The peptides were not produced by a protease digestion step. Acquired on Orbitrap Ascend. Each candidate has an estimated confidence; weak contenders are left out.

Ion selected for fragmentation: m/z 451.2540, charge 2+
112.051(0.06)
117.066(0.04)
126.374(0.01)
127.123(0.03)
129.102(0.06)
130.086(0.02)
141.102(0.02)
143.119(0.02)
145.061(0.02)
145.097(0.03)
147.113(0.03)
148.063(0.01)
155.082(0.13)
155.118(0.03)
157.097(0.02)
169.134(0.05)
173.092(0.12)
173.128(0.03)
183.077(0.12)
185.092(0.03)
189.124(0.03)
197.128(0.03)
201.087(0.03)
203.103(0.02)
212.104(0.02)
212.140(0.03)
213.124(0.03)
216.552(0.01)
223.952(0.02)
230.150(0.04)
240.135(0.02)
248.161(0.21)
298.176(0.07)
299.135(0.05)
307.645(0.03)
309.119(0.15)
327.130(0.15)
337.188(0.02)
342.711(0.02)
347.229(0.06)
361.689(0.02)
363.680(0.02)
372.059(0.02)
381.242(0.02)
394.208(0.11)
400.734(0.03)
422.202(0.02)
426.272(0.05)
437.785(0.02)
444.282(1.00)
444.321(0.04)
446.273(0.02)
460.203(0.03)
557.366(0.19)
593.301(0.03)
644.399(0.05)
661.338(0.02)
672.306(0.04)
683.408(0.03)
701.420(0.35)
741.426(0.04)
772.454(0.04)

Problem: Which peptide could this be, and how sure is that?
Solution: {"EAGSIPVTK": "almost certain"}

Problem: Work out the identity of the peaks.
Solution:
ion	m/z
GS-CO internal	117.07
y1-H2O	129.10
y1-NH3	130.09
GS internal	145.06
y1	147.11
PV-CO internal	169.13
a2	173.09
b2-H2O	183.08
PV internal	197.13
b2	201.09
y2-H2O	230.15
y2	248.16
SIP internal	298.18
b4-H2O	327.13
y3	347.23
y4-H2O	426.27
y4	444.28
y5	557.37
y6	644.40
y7-H2O	683.41
y7	701.42
y8	772.45

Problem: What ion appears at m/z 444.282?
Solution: It is y4 at m/z 444.282: the last 4 residues (PVTK), charge 1+.

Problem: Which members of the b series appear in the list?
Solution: b2.

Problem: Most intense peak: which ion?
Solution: Ion y4 is the peak at m/z 444.282: the last 4 residues (PVTK), charge 1+.

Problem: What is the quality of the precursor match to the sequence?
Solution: Since the calculated m/z is 451.2531, the error works out to +2.0 ppm.